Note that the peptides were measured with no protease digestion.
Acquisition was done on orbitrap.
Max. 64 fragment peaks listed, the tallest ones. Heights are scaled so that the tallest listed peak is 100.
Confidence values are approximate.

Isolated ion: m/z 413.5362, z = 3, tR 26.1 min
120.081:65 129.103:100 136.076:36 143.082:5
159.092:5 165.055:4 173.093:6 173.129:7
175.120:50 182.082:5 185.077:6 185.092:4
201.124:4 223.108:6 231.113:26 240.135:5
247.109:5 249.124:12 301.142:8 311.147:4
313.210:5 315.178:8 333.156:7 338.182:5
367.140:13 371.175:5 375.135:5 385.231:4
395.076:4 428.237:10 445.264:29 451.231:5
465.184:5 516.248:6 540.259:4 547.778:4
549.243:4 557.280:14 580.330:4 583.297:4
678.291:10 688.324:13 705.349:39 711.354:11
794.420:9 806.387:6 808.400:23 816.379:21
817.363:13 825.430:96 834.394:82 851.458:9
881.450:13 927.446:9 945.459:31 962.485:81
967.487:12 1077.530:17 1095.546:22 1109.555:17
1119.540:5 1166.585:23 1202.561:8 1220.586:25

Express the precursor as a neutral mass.
Applying (m/z − 1.00728) × 3 yields 1237.587 Da.

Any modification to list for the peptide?
No modifications to list.

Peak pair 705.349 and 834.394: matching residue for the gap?
The interval measures 129.045 and matches glutamate (E), residue mass 129.043.

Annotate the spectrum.
175.120 = y1 +R, 445.264 = y3 +NR, 705.349 = y5 +ME, 834.394 = y6 +E, 962.485 = y7 +K, 1109.555 = y8 +F, 333.156 = b5^2, 313.210 = y2-H2O, 428.237 = y3-NH3, 557.280 = y4-NH3, 688.324 = y5-NH3, 816.379 = y6-H2O, 817.363 = y6-NH3, 945.459 = y7-NH3, 516.248 = b4-H2O, 249.124 = a2, 375.135 = int MEN, 120.081 = immonium F

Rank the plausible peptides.
1. EFKEMENRR	very strong

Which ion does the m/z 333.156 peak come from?
m/z 333.156 is b5^2: the first 5 residues (EFKEM), charge 2+.

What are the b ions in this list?
b5.